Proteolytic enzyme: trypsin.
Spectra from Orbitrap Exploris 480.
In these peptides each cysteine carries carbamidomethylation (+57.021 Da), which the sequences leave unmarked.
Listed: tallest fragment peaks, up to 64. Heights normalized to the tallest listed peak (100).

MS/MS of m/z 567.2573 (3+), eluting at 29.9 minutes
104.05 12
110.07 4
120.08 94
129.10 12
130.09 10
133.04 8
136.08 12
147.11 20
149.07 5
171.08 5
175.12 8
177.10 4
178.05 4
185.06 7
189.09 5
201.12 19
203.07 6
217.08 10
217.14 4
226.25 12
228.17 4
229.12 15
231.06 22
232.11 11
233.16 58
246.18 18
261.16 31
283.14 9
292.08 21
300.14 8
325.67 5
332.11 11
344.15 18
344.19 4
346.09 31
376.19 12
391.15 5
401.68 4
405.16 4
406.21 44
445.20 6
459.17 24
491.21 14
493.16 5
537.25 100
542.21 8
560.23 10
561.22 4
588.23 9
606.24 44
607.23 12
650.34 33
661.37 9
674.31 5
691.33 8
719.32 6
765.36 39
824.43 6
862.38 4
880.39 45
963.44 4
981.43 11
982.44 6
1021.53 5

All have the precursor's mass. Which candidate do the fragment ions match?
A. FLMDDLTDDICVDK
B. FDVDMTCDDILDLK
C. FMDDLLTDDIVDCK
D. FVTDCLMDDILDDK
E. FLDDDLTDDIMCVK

E

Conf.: 99%
Fragment ions: 104.05 (imm. M), 120.08 (imm. F), 129.10 (y1-18), 130.09 (y1-17), 133.04 (imm. C(cam)), 147.11 (y1), 201.12 (internal LD-28), 203.07 (internal DD-28), 228.17 (y2-18), 229.12 (internal LD), 231.06 (internal DD), 233.16 (a2), 246.18 (y2), 261.16 (b2), 292.08 (internal MC), 325.67 (y5^2), 332.11 (internal TDD), 344.15 (internal LDD), 346.09 (internal DDD), 376.19 (b3), 391.15 (internal MCV), 405.16 (internal IMC), 406.21 (y3), 459.17 (internal LDDD), 491.21 (b4), 537.25 (y4), 588.23 (b5-18), 606.24 (b5), 650.34 (y5), 691.33 (a6), 719.32 (b6), 765.36 (y6), 862.38 (y7-18), 880.39 (y7)